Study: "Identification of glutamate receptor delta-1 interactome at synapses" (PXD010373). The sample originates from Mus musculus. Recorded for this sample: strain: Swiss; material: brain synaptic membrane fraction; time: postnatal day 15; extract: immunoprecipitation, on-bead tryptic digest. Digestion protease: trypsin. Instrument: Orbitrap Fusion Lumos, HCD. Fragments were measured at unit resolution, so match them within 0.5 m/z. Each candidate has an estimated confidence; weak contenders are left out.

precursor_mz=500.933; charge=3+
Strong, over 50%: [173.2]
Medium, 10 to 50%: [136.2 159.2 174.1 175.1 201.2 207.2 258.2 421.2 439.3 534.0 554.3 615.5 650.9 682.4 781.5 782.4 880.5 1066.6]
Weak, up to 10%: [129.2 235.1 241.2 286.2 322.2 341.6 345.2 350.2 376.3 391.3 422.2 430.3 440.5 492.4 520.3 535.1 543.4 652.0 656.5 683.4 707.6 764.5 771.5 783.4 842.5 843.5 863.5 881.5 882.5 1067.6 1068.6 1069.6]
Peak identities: y1+ (175.1), y3+ (439.3), y4+ (554.3), y5+ (682.4), y5++ (341.6), y6+ (781.5), y6++ (391.3), y7+ (880.5), y8+ (1066.6), y8++ (534.0), y9++ (615.5), y10++ (650.9), y11++ (707.6), b2+ (201.2), y2-H2O+ (258.2), y3-H2O+ (421.2), y7-NH3+ (863.5), a2+ (173.2), immonium Y (136.2), immonium W (159.2), y5+ iso1 (683.4), y6+ iso1 (782.4), y7+ iso1 (881.5), y8+ iso1 (1067.6)
Call: SLAYWVVKDYTR
Assignment confidence: very strong
Alternatives: none in contention
PTMs: none; Backbone bonds with an ion: 10 of 11; From protein: DmX-like protein 2 (Dmxl2, Q8BPN8); Position in protein: 1798-1809